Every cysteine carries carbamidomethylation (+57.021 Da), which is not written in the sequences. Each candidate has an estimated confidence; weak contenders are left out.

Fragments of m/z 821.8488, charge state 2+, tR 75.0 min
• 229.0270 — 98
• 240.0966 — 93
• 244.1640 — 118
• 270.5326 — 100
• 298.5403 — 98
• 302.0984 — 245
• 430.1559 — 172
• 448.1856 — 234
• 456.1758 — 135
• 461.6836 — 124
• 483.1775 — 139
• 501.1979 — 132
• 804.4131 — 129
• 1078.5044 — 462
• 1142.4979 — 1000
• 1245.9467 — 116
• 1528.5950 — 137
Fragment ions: y10 (1142.50), b3 (302.10), b4 (430.16), b5 (501.20), y10-CH4SO (1078.50), b5-H2O (483.18)
Proposed peptide: DGEQAPGFSM(ox)TTEEK
P(correct): 60%

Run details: Sample origin: Aquifex aeolicus. Experimental condition: strain: VF5; material: cells; medium: SME mineral medium with thiosulfate under H2/CO2; time: late exponential phase; extract: total protein extract (5% SDS), S-Trap digestion. The protease here was trypsin. Mass spectrometer Q Exactive, fragmentation HCD.